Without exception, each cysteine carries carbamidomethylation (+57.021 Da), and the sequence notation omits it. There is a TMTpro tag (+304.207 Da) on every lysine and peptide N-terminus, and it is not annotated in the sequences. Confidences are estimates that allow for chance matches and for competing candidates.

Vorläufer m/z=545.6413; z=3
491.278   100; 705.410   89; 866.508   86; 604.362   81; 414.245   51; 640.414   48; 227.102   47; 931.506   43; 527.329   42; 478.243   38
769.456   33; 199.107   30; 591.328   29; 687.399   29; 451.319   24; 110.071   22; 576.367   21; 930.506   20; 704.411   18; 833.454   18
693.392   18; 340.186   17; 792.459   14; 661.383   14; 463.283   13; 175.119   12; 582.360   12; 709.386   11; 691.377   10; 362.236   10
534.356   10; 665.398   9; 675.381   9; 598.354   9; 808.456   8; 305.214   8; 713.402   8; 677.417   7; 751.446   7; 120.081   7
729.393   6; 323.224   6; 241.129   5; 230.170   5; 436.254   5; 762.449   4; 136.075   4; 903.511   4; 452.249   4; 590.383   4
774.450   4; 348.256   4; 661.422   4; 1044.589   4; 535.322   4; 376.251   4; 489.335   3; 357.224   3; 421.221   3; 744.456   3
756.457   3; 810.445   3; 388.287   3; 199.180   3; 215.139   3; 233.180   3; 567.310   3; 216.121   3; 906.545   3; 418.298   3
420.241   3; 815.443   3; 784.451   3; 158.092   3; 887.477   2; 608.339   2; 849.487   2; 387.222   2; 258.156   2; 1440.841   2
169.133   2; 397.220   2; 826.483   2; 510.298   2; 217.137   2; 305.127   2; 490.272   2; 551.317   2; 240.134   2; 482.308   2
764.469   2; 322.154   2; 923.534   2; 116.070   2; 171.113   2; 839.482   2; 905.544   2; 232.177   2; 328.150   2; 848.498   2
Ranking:
  GEITPELLGVM(+15.99)R (near certain, 99%)
Modifications: oxidation on M11 | Molecular formula: C65[13C]7H124N16[15N]2O22S | Precursor mass error: -0.8 ppm | Bond coverage: 11 of 11 | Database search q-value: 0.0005 | Observed mass: 1633.902 Da
Ion assignments: [(158.092, "y1-17"), (171.113, "internal LG"), (175.119, "y1"), (199.107, "internal TP"), (215.139, "internal IT"), (227.102, "internal PE"), (258.156, "y2-64"), (305.127, "y2-17"), (305.214, "tag ion"), (322.154, "y2"), (328.150, "internal TPE"), (340.186, "internal PEL"), (357.224, "y3-64"), (362.236, "b1"), (414.245, "y4-64"), (421.221, "y3"), (463.283, "a2"), (478.243, "y4"), (491.278, "b2"), (527.329, "y5-64"), (576.367, "a3"), (591.328, "y5"), (604.362, "b3"), (640.414, "y6-64"), (677.417, "a4"), (687.399, "b4-18"), (704.411, "y6"), (705.410, "b4"), (769.456, "y7-64"), (784.451, "b5-18"), (815.443, "y7-18"), (833.454, "y7"), (866.508, "y8-64"), (903.511, "a6"), (930.506, "y8"), (931.506, "b6"), (1044.589, "b7")]
Looks chimeric with: M(+15.99)VGTVIMMK [z=3] - y1 451.319, b2 551.317, y2 582.360, b3 608.339, b4 709.386, y3 713.402, b5 808.456, y4 826.483

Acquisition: Sample source (organism): Rattus norvegicus. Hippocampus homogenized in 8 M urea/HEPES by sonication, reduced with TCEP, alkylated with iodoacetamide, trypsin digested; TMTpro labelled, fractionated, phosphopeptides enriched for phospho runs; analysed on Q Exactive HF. Protease for the digest: trypsin. These spectra were measured on Q Exactive HF.